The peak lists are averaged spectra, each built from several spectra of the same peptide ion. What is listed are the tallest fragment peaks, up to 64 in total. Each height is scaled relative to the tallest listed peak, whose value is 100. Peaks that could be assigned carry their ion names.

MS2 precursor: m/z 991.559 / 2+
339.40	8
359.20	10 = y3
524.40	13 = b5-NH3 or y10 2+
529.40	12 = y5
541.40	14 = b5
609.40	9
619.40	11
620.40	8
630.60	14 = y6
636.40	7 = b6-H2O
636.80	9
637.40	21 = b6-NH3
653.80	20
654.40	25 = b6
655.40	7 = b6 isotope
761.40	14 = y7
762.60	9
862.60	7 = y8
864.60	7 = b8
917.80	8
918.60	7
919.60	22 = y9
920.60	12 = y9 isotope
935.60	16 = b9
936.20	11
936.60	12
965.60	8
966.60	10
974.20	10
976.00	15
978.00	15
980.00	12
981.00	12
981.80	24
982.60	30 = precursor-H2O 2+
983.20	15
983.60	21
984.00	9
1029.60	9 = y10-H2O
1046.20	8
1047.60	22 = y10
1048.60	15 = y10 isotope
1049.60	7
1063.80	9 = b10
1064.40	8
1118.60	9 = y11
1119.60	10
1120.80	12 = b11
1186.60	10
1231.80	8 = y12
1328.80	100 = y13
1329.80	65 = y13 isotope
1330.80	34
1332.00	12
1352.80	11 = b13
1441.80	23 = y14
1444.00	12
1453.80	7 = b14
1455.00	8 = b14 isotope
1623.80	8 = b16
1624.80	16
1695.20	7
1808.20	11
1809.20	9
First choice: AINEIIPLAQGTMTGLAIR - 0.99
Modifications: none | Elemental formula: C87H152N24O26S | Theoretical neutral mass: 1981.1030 Da | Bonds covered: 11 of 18

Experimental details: Source species: Danio rerio. Acquired with CID fragmentation. Fragments were measured at unit resolution, so match them within 0.5 m/z.